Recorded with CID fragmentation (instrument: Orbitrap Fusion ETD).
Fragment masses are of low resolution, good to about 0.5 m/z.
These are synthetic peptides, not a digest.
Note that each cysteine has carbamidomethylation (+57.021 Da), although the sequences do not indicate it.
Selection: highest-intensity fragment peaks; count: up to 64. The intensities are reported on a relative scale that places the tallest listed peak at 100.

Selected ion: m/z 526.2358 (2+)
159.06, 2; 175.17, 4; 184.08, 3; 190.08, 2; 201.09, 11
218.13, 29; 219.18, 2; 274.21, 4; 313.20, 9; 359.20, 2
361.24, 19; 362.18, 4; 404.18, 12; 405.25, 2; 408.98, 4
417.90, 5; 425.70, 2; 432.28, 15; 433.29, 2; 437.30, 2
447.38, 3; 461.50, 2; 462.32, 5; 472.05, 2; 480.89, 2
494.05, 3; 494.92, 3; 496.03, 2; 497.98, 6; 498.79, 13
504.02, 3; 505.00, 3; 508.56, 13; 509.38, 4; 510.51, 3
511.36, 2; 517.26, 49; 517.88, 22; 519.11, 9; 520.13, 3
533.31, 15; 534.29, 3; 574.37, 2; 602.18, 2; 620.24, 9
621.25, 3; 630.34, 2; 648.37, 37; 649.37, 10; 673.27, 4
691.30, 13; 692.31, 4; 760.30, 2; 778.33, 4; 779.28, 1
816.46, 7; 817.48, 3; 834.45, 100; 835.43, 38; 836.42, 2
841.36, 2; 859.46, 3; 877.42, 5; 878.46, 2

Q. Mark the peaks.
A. [(175.17, "y1+ +R"), (274.21, "y2+ +V"), (361.24, "y3+ +S"), (432.28, "y4+ +A"), (533.31, "y5+ +T"), (648.37, "y6+ +D"), (834.45, "y7+ +W"), (417.90, "y7++"), (218.13, "b2+ +GC"), (404.18, "b3+ +W"), (620.24, "b5+ +DT"), (691.30, "b6+ +A"), (778.33, "b7+ +S"), (877.42, "b8+ +V"), (630.34, "y6-H2O+"), (816.46, "y7-H2O+"), (201.09, "b2-NH3+"), (673.27, "b6-H2O+"), (760.30, "b7-H2O+"), (859.46, "b8-H2O+"), (190.08, "a2+"), (517.26, "parent-H2O++"), (362.18, "y3+ isotope"), (405.25, "b3+ isotope"), (433.29, "y4+ isotope"), (534.29, "y5+ isotope"), (621.25, "b5+ isotope"), (649.37, "y6+ isotope"), (692.31, "b6+ isotope"), (779.28, "b7+ isotope"), (835.43, "y7+ isotope"), (878.46, "b8+ isotope")]

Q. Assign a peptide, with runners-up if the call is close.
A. GCWDTASVR
Assignment confidence: very high
Runners-up: none